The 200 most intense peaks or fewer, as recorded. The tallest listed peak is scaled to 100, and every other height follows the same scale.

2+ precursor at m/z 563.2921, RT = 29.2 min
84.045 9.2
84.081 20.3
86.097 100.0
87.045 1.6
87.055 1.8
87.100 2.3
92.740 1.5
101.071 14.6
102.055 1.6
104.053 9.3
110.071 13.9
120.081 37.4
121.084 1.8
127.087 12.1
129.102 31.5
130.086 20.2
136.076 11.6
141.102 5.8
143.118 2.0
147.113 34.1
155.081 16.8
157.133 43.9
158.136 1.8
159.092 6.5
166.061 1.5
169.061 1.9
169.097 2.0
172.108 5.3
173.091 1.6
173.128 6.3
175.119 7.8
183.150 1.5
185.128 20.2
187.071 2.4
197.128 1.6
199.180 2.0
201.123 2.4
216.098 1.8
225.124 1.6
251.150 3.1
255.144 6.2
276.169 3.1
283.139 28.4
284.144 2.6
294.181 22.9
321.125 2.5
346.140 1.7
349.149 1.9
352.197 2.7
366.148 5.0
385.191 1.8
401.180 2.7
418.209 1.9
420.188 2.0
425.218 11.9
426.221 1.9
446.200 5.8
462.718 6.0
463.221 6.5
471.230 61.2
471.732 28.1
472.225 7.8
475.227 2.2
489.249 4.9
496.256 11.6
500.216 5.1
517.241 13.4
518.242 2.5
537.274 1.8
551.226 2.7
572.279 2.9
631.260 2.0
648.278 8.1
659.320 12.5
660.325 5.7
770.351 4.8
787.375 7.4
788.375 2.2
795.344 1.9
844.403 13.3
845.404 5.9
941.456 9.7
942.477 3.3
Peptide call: LAPGQYAMFK - 0.99
Mods: none | Molecular formula: C53H80N12O13S | Calculated mass: 1124.5689 Da | Error: +0.7 ppm | Intensity explained: 85% | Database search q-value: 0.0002 | Residues the ladder does not order: L1-A2
Fragment annotation: 86.097 imm(L/I), 471.230 y(8)^2, 157.133 a(2), 120.081 imm(F), 147.113 y(1), 129.102 y(1)-18, 283.139 internal PGQ, 471.732 y(8)^2 13C, 294.181 y(2), 84.081 imm(K-17), 185.128 b(2), 130.086 y(1)-17, 155.081 internal PG, 101.071 imm(Q), 517.241 internal PGQYA, 844.403 y(7), 659.320 y(5), 127.087 internal PG-28, 425.218 y(3), 136.076 imm(Y), 496.256 y(4), 941.456 y(8), 104.053 imm(M), 84.045 imm(Q-17), 648.278 internal PGQYAM, 787.375 y(6), 463.221 y(8)-17^2 13C, 462.718 y(8)-17^2, 845.404 y(7) 13C, 141.102 internal AP-28, 446.200 internal PGQY, 660.325 y(5) 13C, 366.148 internal YAM, 770.351 y(6)-17, 276.169 y(2)-18, 284.144 internal PGQ 13C, 518.242 internal PGQYA 13C, 87.100 imm(L/I) 13C, 788.375 y(6) 13C, 169.097 internal AP, 420.188 internal GQYA, 349.149 internal GQY, 426.221 y(3) 13C, 158.136 a(2) 13C, 121.084 imm(F) 13C

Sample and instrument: The protease used was trypsin. MS/MS acquired on Q Exactive.